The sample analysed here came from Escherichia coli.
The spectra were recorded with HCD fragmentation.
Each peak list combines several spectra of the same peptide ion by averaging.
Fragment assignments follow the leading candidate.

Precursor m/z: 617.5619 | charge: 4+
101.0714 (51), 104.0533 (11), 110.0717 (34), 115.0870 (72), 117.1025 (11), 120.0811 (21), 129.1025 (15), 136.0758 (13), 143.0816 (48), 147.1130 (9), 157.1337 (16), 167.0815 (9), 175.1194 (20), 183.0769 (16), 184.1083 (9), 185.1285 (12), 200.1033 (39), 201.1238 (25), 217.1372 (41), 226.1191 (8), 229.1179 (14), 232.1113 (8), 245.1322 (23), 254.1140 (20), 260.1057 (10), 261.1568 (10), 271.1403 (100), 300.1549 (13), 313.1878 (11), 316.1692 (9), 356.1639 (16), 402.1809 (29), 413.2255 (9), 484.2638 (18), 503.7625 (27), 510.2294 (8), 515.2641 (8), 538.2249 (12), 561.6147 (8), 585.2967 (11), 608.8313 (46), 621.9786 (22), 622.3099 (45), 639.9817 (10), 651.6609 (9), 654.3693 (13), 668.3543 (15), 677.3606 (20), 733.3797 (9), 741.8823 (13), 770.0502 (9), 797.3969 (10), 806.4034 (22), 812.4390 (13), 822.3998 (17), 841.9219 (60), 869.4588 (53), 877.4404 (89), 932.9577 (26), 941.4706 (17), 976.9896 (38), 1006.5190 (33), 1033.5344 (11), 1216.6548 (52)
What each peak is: 175.1194 = y1+ +R | 413.2255 = y3+ +HT | 484.2638 = y4+ +A | 654.3693 = y6+ +GI | 812.4390 = y8+ +GT | 869.4588 = y9+ +G | 1006.5190 = y10+ +H | 503.7625 = y10++ | 1216.6548 = y12+ +PL | 608.8313 = y12++ | 677.3606 = y13++ +H | 741.8823 = y14++ +E | 806.4034 = y15++ +E | 841.9219 = y16++ +A | 561.6147 = y16+++ | 877.4404 = y17++ +A | 585.2967 = y17+++ | 941.4706 = y18++ +Q | 976.9896 = y19++ +A | 651.6609 = y19+++ | 1033.5344 = y20++ +L | 143.0816 = b1+ +[Carbamyl]-V | 271.1403 = b2+ +Q | 402.1809 = b3+ +M | 515.2641 = b4+ +L | 668.3543 = y13-H2O++ | 797.3969 = y15-H2O++ | 932.9577 = y18-NH3++ | 254.1140 = b2-NH3+ | 115.0870 = a1+ | 157.1337 = int LA-CO | 185.1285 = int LA | 200.1033 = int AQ | 217.1372 = int ML-CO | 232.1113 = int QM-CO | 245.1322 = int ML | 260.1057 = int QM | 313.1878 = int LAQ | 316.1692 = int MLA | 101.0714 = Imm-Q | 104.0533 = Imm-M | 110.0717 = Imm-H
Call: [Carbamyl]-VQMLAQAAEEHPLHGGTGIAHTR, 99%
Protein match: Glutamine--fructose-6-phosphate aminotransferase [isomerizing] (glmS, P17169)
Position in protein: 52-74
Organism: Escherichia coli